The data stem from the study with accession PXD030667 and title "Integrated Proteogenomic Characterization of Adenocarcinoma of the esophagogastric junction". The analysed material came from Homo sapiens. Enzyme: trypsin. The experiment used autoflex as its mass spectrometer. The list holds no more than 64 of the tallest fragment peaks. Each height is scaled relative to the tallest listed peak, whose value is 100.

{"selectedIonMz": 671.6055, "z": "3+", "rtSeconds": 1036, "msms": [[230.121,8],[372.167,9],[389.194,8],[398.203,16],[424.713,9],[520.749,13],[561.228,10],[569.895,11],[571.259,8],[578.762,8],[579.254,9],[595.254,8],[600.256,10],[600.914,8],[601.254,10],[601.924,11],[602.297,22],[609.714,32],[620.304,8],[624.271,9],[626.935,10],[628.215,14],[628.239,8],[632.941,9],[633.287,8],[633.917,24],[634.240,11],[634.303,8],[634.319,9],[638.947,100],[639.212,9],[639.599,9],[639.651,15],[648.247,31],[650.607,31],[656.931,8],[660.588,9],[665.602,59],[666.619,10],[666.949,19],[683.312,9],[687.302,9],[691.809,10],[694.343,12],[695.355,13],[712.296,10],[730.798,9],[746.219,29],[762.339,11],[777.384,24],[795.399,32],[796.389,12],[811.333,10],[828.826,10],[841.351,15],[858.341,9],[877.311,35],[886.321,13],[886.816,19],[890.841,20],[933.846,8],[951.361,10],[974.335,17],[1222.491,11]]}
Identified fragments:
y(6)	746.219
y(8)	974.335
y(10)++	609.714
y(15)++	886.321
y(16)+++	633.917
b(6)	694.343
b(7)	795.399
b(7)++	398.203
b(11)++	634.303
b(12)++	691.809
b(16)++	933.846
y(6)-H3PO4	648.247
y(15)-H2O++	877.311
b(7)-H2O	777.384
b(7)-H2O++	389.194
b(15)-H3PO4++	841.351
precursor-H3PO4+++	638.947
precursor-H2O+++	665.602
y(15)++ isotope	886.816
Proposed peptides: {"LKEGHETPM(ox)DIDS(ph)DDSK": "70%", "LKEGHETPM(ox)DIDSDDS(ph)K": "30%"}
Protein match: E3 ubiquitin-protein ligase DTX3L (DTX3L, Q8TDB6)
Location: 520-536
Taxon: Homo sapiens